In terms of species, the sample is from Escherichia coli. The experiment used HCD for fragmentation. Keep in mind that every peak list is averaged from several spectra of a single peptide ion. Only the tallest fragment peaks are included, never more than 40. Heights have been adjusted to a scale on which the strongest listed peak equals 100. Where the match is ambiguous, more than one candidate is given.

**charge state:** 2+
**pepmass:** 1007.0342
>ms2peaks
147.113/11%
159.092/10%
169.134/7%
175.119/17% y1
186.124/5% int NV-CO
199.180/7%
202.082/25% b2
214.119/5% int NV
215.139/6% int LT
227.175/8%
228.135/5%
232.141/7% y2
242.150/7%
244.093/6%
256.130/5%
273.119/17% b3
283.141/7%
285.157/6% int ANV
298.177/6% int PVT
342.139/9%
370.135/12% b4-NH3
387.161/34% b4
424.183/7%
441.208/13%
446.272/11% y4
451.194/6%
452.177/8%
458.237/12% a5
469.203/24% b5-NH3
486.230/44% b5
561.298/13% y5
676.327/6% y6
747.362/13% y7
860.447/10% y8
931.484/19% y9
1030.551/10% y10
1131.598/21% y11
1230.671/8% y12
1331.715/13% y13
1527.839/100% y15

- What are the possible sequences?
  {"SNANVPVTVTVALADDLTGR": "secure, 99%"}